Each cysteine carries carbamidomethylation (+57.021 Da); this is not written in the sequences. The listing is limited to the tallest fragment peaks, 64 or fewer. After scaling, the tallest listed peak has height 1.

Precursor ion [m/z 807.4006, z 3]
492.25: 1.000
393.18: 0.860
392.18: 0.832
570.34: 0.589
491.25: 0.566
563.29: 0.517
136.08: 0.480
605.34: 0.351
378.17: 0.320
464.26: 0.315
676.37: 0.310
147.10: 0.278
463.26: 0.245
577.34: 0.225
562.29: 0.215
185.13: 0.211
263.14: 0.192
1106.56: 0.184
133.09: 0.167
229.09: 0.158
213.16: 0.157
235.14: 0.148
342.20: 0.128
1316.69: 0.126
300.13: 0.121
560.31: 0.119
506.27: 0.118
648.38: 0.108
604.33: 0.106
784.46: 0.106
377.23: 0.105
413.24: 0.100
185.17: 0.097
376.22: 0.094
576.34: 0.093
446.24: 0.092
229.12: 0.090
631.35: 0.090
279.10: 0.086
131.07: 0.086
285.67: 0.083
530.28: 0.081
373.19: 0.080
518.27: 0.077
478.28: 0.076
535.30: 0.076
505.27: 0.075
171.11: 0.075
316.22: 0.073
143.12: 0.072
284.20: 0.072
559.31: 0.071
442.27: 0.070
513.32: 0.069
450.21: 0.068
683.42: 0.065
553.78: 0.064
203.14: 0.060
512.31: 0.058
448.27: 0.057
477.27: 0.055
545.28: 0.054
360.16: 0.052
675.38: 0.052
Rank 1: AVMDLLGMQTCEGTETIPLNAR
Certainty: toss-up, 60%
Competing matches: none in contention
Peak assignments: 143.12 a_2, 171.11 b_2, 285.67 y_5^2+, 570.34 y_5, 683.42 y_6, 784.46 y_7

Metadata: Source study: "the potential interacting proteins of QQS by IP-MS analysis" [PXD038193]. This one is from Arabidopsis thaliana. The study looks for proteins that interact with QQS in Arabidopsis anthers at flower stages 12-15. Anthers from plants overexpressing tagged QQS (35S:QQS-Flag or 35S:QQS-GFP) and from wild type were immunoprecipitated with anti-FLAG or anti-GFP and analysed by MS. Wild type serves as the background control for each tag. Conditions of this sample: material: anthers; time: flower stage 12-15; genotype: QQS overexpression (35S:QQS-GFP); extract: anti-GFP immunoprecipitation. For digestion, trypsin was used. Which instrument and fragmentation? LTQ and HCD.